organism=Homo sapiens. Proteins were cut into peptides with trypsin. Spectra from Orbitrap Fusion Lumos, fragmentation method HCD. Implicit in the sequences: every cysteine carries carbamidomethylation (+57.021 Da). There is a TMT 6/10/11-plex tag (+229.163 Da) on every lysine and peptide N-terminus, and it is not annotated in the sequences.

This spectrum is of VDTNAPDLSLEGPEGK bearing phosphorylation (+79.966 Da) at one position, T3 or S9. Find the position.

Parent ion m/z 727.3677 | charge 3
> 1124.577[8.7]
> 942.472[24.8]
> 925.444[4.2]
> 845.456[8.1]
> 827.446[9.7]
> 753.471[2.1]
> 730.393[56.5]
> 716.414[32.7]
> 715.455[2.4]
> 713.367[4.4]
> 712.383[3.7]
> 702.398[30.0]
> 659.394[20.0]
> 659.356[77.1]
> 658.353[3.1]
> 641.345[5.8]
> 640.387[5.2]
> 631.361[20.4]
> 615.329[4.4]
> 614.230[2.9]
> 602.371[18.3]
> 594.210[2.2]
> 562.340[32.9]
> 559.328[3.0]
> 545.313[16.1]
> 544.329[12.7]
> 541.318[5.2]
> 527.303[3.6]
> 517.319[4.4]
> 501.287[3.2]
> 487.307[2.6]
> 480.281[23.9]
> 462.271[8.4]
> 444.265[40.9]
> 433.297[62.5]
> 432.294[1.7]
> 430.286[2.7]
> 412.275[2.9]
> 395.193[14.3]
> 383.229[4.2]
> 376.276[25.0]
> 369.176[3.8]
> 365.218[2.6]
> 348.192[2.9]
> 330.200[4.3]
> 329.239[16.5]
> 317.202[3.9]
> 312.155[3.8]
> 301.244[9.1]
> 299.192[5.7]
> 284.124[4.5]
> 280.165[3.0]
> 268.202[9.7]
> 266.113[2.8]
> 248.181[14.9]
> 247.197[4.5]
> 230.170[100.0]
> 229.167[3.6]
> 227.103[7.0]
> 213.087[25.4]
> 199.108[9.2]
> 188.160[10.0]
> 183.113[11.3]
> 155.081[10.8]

The modification lies on S9, hence VDTNAPDLS(ph)LEGPEGK. Putting the modification on S9 matches b4 at 659.356, b5 at 730.393 and b7 at 942.472; putting it on T3 does not.

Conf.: 0.99
Peaks accounted for:
* 230.170 = whole tag
* 659.356 = b4
* 433.297 = y2
* 730.393 = b5
* 444.265 = b2
* 562.340 = y3
* 716.414 = y5
* 702.398 = a5
* 213.087 = PD internal
* 376.276 = y1
* 942.472 = b7
* 631.361 = a4
* 659.394 = y4
* 329.239 = b1
* 545.313 = b3
* 544.329 = y3-H2O
* 155.081 = GP internal
* 827.446 = b6
* 199.108 = PE-CO internal
* 301.244 = a1
* 1124.577 = b9-H3PO4
* 845.456 = y6
* 227.103 = PE internal
* 641.345 = b4-H2O
* 284.124 = APD internal
* 517.319 = a3
* 713.367 = b5-NH3
* 330.200 = y4 2+
* 925.444 = b7-NH3
* 712.383 = b5-H2O
* 527.303 = b3-H2O